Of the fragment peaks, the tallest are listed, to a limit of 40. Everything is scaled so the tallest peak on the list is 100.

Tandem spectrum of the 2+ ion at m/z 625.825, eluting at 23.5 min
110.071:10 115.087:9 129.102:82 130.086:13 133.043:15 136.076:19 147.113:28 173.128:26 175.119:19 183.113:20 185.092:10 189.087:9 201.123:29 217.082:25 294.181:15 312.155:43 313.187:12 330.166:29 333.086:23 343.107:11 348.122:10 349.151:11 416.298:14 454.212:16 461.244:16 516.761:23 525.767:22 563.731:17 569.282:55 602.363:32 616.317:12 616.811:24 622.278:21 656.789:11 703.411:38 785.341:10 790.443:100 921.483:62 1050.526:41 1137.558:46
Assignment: ISEMSTGELRK - very strong, 99%
Mods: none
Formula: C51H91N15O19S
Calculated monoisotopic mass: 1249.6336 Da
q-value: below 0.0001
Source protein: ATPase (SMUL_2158, A0AA86AMK1)
Species: Sulfurospirillum multivorans
Order taken from the database: G7-E8, L9-R10
Peak identities:
790.443  y7
129.102  y1-H2O
921.483  y8
569.282  y10 2+
1137.558  y10
312.155  b3-H2O
1050.526  y9
703.411  y6
602.363  y5
201.123  b2
330.166  b3
147.113  y1
173.128  a2
217.082  int. SE
516.761  y9-H2O 2+
525.767  y9 2+
183.113  b2-H2O
461.244  y8 2+
416.298  y3
130.086  y1-NH3
348.122  int. SEM
189.087  int. ST

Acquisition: Organisms in this study: Sulfurospirillum multivorans and Sulfurospirillum cavolei NBRC 109482. Conditions of this sample: material: cells; extract: crude extract, short SDS gel cleanup. Protein cleavage by trypsin. Data were collected with HCD fragmentation on Orbitrap Fusion.